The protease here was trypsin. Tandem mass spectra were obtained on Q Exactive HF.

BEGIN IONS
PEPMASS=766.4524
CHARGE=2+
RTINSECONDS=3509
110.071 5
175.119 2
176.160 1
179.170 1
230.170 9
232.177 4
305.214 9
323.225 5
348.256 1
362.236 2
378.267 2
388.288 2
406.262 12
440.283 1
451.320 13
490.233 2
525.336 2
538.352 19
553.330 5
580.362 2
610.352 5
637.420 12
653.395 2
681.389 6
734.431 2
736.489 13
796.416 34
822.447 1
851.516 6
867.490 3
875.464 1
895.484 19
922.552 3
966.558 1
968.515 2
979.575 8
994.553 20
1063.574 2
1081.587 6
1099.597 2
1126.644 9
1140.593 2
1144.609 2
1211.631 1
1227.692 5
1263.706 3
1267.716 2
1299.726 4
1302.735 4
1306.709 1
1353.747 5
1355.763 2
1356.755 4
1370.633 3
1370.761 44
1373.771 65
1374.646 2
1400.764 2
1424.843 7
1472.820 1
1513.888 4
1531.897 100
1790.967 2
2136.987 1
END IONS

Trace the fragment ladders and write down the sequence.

The precursor at m/z 766.4524, charge 2+, has a neutral mass of 1530.890 Da.

With water plus a proton (19.018) as the starting point, the y ladder from the C-terminus reads:
y1 451.320: +432.302 = K(+304.21)
y2 538.352: +87.032 = S
y3 637.420: +99.068 = V
y4 736.489: +99.069 = V
y5 851.516: +115.027 = D
y6 922.552: +71.036 = A
y7 979.575: +57.023 = G
y8 1126.644: +147.069 = F
Difference between MH+ and the last y ion: 405.25 = T with the terminal +304.21

b series, read from the N-terminus, beginning at a proton (1.007):
b1 406.262: +405.255 = T with the terminal +304.21
b2 553.330: +147.068 = F
b3 610.352: +57.022 = G
b4 681.389: +71.037 = A
b5 796.416: +115.027 = D
b6 895.484: +99.068 = V
b7 994.553: +99.069 = V
b8 1081.587: +87.034 = S
How far from the last b ion to MH+ minus water? 432.30 = K(+304.21)

Assigned peptide [TMTpro]-TFGADVVSK[TMTpro], theoretical mass 1530.890 Da.

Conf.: almost certain, 99%
Marked peaks: 305.214 is whole tag, 378.267 is a1, 406.262 is b1, 451.320 is y1, 525.336 is a2, 538.352 is y2, 553.330 is b2, 610.352 is b3, 637.420 is y3, 653.395 is a4, 681.389 is b4, 736.489 is y4, 796.416 is b5, 851.516 is y5, 867.490 is a6, 895.484 is b6, 922.552 is y6, 966.558 is a7, 979.575 is y7, 994.553 is b7, 1063.574 is b8-H2O, 1081.587 is b8, 1126.644 is y8, 1531.897 is p